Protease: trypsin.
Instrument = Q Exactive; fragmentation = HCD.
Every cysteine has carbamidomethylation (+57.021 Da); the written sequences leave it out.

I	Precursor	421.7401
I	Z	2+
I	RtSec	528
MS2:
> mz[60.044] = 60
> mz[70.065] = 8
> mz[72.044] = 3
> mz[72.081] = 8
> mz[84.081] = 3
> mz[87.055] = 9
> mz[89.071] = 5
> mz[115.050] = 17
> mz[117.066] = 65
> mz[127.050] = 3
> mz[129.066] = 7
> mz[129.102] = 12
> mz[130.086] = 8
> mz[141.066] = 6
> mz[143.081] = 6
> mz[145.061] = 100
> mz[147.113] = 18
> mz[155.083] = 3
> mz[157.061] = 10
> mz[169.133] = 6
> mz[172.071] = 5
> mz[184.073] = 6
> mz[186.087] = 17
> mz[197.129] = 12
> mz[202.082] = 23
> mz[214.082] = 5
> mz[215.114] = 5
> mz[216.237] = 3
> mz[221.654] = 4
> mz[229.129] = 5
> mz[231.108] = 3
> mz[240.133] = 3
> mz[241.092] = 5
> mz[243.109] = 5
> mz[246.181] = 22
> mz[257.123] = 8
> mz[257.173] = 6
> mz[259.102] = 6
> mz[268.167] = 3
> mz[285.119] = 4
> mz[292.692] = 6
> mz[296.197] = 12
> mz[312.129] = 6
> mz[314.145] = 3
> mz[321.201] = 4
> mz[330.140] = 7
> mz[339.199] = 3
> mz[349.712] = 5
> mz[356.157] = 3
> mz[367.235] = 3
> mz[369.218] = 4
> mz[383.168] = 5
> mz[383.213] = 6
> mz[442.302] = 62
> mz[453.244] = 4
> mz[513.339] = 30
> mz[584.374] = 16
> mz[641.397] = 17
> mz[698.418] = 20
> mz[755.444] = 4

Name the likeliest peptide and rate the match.
SGGGAAPVVK
Certainty: 0.99

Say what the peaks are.
a1 at 60.04, P immonium at 70.07, V immonium at 72.08, K-NH3 immonium at 84.08, GG-CO internal at 87.06, GG internal at 115.05, a2 at 117.07, b2-H2O at 127.05, GA internal at 129.07, y1-H2O at 129.10, y1-NH3 at 130.09, AA internal at 143.08, b2 at 145.06, y1 at 147.11, PV-CO internal at 169.13, GGG internal at 172.07, b3-H2O at 184.07, GGA internal at 186.09, PV internal at 197.13, b3 at 202.08, a4 at 231.11, AAP internal at 240.13, b4-H2O at 241.09, GGGA internal at 243.11, y2 at 246.18, GGAA internal at 257.12, y5(2+) at 257.17, b4 at 259.10, APV internal at 268.17, y6(2+) at 292.69, PVV internal at 296.20, b5-H2O at 312.13, y7(2+) at 321.20, b5 at 330.14, y8(2+) at 349.71, APVV internal at 367.24, b6-H2O at 383.17, y4 at 442.30, y5 at 513.34, y6 at 584.37, y7 at 641.40, y8 at 698.42, y9 at 755.44

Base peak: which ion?
Identity of m/z 145.061: b2 - the first 2 residues (SG), charge 1+.

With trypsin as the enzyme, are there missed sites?
No.

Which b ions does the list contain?
b2, b3, b4 and b5.